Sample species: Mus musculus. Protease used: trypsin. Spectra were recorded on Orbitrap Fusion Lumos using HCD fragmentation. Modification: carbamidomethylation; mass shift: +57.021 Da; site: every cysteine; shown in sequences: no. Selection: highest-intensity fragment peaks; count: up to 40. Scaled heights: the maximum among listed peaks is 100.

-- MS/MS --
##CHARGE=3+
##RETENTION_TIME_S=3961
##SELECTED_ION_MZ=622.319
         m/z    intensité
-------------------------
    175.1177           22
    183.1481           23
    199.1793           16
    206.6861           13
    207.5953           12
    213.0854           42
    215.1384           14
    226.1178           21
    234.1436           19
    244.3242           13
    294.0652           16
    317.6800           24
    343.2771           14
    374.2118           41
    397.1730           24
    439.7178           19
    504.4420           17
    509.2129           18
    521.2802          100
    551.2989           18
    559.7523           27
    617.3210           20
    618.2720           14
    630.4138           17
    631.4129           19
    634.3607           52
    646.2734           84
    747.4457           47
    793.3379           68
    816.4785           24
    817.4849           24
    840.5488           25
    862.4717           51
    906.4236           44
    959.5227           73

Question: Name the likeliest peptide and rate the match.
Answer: (pyro)-QIM(ox)HHFIPDLLFAQR (confidence 0.99)

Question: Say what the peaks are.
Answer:
- y1, 175.1177
- internal-PD, 213.0854
- y3, 374.2118
- b6^2, 397.1730
- b4, 509.2129
- y4, 521.2802
- b9^2, 559.7523
- y5, 634.3607
- b5, 646.2734
- y6, 747.4457
- b6, 793.3379
- y7, 862.4717
- b7, 906.4236
- y8, 959.5227

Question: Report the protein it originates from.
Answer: Paired amphipathic helix protein Sin3a (Sin3a, Q60520), residues 815 to 829.